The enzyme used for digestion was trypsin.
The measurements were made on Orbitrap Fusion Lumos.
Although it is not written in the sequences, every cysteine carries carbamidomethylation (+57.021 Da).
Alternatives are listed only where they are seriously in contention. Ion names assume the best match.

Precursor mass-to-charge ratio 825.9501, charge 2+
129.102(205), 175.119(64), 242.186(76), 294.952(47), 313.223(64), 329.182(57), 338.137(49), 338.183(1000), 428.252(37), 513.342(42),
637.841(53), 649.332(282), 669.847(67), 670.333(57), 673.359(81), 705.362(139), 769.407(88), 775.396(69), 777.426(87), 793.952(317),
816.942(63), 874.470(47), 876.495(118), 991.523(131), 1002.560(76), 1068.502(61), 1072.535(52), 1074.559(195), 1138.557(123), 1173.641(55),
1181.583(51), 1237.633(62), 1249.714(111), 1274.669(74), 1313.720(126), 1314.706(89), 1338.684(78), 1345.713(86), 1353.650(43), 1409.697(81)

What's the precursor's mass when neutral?
In daltons, 1649.886, from (m/z − 1.00728) × 2.

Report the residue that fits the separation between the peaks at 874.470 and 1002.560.
It works out to 128.090, which fits lysine (K) (residue mass 128.095).

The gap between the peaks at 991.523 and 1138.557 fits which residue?
Between the peaks lies a gap of 147.034, matching methionine (M) with oxidation, for which the residue mass is 147.035.

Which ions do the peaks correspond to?
175.119 = y1 +R | 338.183 = y2 +Y | 649.332 = y5 +PVD | 777.426 = y6 +K | 876.495 = y7 +V | 991.523 = y8 +D | 1138.557 = y9 +M[+15.9949] | 1237.633 = y10 +V | 1338.684 = y11 +T | 669.847 = y11++ | 1409.697 = y12 +A | 705.362 = y12++ | 769.407 = y13++ +K | 242.186 = b2 +IK | 313.223 = b3 +A | 513.342 = b5 +TV | 775.396 = b7 +M[+15.9949]D | 874.470 = b8 +V | 1002.560 = b9 +K | 1313.720 = b12 +PVD | 1074.559 = y9-CH4SO | 1274.669 = y11-CH4SO | 637.841 = y11-CH4SO++ | 1345.713 = y12-CH4SO | 673.359 = y12-CH4SO++ | 1249.714 = b12-CH4SO | 793.952 = prec-CH4SO++ | 816.942 = prec-H2O++

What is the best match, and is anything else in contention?
IKATVM[+15.9949]DVKPVDYR, firm, 99%

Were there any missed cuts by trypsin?
The count is 1, after K2.

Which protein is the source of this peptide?
Replication protein A 70 kDa DNA-binding subunit (RPA1, P27694), residues 587 to 600.